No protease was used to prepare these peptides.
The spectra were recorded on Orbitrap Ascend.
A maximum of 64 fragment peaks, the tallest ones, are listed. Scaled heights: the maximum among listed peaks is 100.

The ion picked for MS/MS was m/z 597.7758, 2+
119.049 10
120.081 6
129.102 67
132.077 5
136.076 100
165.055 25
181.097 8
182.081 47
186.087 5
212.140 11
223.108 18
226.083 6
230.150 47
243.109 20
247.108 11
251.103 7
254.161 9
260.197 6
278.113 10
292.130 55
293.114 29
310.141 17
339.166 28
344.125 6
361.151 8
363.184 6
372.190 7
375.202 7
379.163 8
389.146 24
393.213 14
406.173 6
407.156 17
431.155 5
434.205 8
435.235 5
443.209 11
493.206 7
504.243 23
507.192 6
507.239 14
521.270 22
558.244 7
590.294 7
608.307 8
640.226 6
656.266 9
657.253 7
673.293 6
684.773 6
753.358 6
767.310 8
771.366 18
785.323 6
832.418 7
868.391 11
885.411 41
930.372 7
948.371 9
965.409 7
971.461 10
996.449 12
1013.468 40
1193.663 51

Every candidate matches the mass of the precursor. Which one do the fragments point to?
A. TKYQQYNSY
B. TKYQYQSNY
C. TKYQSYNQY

Choice C (TKYQSYNQY). Per candidate, the matched b and y ions number 7 for A, 7 for B and 12 for C.

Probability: 99%
Matched peaks: 136.076 Y immonium, 292.130 y2-H2O, 182.081 y1, 230.150 b2, 885.411 b7, 1013.468 b8, 293.114 y2-NH3, 504.243 b4-NH3, 521.270 b4, 243.109 internal NQ, 771.366 b6, 223.108 internal SY-CO, 310.141 y2, 407.156 y3-NH3, 507.239 b8++, 393.213 b3, 996.449 b8-NH3, 868.391 b7-NH3, 212.140 b2-H2O, 443.209 b7++, 278.113 internal YN, 948.371 y7-NH3, 656.266 y5-H2O, 434.205 b7-H2O++, 608.307 b5, 379.163 internal YQS, 361.151 internal YQS-H2O, 375.202 b3-H2O, 965.409 y7, 493.206 internal QSYN, 590.294 b5-H2O, 657.253 y5-NH3, 251.103 internal SY, 406.173 y3-H2O, 753.358 b6-H2O